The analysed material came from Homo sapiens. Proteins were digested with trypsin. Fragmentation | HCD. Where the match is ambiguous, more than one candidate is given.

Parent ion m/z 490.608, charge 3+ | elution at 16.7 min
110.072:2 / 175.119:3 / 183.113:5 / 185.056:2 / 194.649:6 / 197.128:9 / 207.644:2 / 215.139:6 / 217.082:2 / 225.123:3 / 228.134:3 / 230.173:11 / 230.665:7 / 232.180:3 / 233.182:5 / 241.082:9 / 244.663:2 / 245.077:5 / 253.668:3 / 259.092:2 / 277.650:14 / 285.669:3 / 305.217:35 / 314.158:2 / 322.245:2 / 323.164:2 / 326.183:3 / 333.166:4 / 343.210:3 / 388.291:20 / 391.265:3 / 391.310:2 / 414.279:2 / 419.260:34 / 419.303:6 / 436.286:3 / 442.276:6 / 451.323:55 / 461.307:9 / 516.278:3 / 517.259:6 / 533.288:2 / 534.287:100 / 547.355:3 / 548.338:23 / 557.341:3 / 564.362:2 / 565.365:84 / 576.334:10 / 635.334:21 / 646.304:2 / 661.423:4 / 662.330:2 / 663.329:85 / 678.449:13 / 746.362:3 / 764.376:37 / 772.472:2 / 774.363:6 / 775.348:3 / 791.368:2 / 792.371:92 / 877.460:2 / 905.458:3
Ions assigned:
451.323	y1
565.365	y2
678.449	y3
419.260	b1
534.287	b2
663.329	b3
792.371	b4
905.458	b5
547.355	y2-H2O
548.338	y2-NH3
661.423	y3-NH3
516.278	b2-H2O
517.259	b2-NH3
646.304	b3-NH3
774.363	b4-H2O
775.348	b4-NH3
391.265	a1
635.334	a3
764.376	a4
877.460	a5
217.082	int(DE-CO)
228.134	int(LN)
241.082	int(EE-H2O)
245.077	int(DE)
259.092	int(EE)
305.217	intact tag
Peptide: [TMTpro]-NDEELNK[TMTpro] (prob. 0.99)
Modified residues: a TMTpro tag on the N-terminus and a TMTpro tag on K7; Formula: C50[13C]14H106N12[15N]4O22; Calculated mass: 1468.8019 Da; Backbone bonds with an ion: 6 of 6; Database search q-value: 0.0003; Precursor neutral mass: 1468.802 Da; Order not shown by the fragments: none